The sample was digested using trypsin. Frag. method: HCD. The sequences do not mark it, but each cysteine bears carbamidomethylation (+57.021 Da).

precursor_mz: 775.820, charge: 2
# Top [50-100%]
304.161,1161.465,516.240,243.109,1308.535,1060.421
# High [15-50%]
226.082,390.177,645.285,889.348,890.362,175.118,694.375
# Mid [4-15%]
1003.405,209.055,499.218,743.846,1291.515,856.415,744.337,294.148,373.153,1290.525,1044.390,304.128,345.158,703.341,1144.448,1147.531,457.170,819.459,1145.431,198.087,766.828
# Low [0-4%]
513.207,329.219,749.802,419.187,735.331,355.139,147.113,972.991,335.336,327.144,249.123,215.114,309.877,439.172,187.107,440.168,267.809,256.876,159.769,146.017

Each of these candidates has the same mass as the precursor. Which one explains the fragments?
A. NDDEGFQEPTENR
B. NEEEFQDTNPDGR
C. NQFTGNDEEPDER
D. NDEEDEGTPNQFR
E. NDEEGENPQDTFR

It's C: NQFTGNDEEPDER.

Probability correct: 0.99
Peak annotations:
175.118: y1
215.114: a2
226.082: b2-NH3
243.109: b2
249.123: int(FT)
304.161: y2
373.153: b3-NH3
390.177: b3
419.187: y3
499.218: y4-NH3
516.240: y4
645.285: y5
889.348: y7
1003.405: y8
1060.421: y9
1144.448: y10-NH3
1161.465: y10
1290.525: y11-H2O
1291.515: y11-NH3
1308.535: y11